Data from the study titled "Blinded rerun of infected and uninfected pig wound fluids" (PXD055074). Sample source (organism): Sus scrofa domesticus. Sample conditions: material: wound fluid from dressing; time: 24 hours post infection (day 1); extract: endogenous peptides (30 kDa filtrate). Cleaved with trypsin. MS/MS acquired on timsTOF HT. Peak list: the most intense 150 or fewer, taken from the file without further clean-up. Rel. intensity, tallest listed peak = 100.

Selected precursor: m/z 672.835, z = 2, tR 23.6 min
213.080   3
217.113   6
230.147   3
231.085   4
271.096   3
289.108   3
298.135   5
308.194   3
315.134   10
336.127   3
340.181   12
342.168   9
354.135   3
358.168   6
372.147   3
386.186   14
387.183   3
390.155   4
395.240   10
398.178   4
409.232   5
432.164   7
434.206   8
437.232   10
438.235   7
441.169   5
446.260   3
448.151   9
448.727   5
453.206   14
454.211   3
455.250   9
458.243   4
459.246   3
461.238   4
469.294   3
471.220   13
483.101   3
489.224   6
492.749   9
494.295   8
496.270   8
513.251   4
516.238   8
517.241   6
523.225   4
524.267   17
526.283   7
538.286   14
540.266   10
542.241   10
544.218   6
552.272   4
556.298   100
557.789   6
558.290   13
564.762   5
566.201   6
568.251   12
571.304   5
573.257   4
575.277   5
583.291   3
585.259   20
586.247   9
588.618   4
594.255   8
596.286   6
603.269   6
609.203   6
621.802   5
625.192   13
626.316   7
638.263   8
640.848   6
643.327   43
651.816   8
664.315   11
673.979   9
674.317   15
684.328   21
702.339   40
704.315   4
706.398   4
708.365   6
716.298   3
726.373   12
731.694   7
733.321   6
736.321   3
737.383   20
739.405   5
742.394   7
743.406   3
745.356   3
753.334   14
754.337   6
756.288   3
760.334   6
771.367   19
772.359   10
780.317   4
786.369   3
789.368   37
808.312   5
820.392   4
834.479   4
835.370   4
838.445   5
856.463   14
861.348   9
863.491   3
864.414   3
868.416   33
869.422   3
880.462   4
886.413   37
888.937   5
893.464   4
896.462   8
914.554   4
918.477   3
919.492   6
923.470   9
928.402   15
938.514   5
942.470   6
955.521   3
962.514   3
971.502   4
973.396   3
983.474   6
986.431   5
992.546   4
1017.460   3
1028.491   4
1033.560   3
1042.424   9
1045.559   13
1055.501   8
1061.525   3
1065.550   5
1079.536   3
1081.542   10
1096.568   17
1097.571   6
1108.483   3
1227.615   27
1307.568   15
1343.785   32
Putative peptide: SGGSTVNVSPPLET 0.99
PTMs: none; Calculated mass: 1343.6569 Da; Intensity explained: 35%; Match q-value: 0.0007; Neutral mass: 1343.655 Da; Termini: one end was not made by the enzyme; Residues whose order the peaks leave open: S1-T5, E13-T14
Peak labels: 308.19 is PPL internal; 372.15 is b5-H2O; 390.16 is b5; 471.22 is b6-H2O; 489.22 is b6; 538.29 is y5-H2O; 556.30 is y5; 575.28 is a7; 585.26 is b7-H2O; 586.25 is b7-NH3; 603.27 is b7; 643.33 is y6; 664.32 is p-NH3 2+; 684.33 is b8-H2O; 702.34 is b8; 742.39 is y7; 771.37 is b9-H2O; 789.37 is b9; 868.42 is b10-H2O; 869.42 is b10-H2O isotope; 886.41 is b10; 983.47 is b11; 1079.54 is b12-NH3; 1096.57 is b12; 1097.57 is b12 isotope